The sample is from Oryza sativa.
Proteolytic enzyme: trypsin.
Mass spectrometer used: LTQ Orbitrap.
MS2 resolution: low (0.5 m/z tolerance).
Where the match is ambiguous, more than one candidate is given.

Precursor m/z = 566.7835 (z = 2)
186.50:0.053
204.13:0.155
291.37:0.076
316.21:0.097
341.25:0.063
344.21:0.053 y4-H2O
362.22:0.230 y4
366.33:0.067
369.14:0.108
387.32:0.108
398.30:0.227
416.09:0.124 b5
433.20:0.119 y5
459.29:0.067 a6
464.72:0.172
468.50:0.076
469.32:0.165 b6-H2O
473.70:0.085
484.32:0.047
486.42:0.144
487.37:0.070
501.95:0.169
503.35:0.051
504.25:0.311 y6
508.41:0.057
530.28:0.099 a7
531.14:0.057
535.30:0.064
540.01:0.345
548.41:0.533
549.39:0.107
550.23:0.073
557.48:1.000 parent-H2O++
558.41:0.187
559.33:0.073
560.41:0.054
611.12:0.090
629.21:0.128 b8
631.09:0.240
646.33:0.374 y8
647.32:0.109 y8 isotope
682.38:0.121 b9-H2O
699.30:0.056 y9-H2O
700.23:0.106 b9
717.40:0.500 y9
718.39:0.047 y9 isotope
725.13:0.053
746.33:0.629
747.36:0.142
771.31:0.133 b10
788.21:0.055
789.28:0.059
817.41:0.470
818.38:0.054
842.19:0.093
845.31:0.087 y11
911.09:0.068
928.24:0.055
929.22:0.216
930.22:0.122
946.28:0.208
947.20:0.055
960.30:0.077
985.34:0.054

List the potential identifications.
ATDGAAAAAAAGSK (0.99)

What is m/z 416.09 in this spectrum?
The ion at m/z 416.09 is b5, corresponding to the first 5 residues (ATDGA), charge 1+.

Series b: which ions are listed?
b5, b8, b9 and b10.

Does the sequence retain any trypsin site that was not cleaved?
Count: 0.

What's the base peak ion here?
The ion parent-H2O++ accounts for m/z 557.48: the whole peptide after loss of water.